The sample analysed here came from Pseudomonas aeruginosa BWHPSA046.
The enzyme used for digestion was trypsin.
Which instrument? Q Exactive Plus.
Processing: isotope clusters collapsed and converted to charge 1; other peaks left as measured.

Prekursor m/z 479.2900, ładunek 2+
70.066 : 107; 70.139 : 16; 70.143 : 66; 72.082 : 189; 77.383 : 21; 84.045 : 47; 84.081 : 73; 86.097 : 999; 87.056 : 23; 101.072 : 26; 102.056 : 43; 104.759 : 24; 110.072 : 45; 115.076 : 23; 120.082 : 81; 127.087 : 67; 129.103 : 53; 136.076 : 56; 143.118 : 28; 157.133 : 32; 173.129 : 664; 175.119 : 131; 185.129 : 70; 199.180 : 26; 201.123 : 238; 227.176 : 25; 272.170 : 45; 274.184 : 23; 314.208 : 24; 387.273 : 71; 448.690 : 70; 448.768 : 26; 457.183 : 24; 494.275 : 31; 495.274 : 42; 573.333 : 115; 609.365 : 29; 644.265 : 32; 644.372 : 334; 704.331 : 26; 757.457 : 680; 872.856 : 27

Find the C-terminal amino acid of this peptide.
Arginine, symbol R.

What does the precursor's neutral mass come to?
Evaluating 2 × (m/z − 1.00728) gives 956.565 Da.

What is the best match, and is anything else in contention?
SILAE[Carbamidomethyl]LVR
Confidence: 90%

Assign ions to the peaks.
{"175.119": "y1", "274.184": "y2", "387.273": "y3", "573.333": "y4", "644.372": "y5", "757.457": "y6", "201.123": "b2", "314.208": "b3", "173.129": "a2", "157.133": "internal LA-CO", "185.129": "internal LA", "199.180": "internal IL-CO", "227.176": "internal IL", "72.082": "V immonium", "86.097": "L/I immonium"}

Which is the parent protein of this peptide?
Large ribosomal subunit protein uL4 (rplD, Q9HWD6), residues 106 to 113.

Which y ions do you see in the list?
y1, y2, y3, y4, y5 and y6.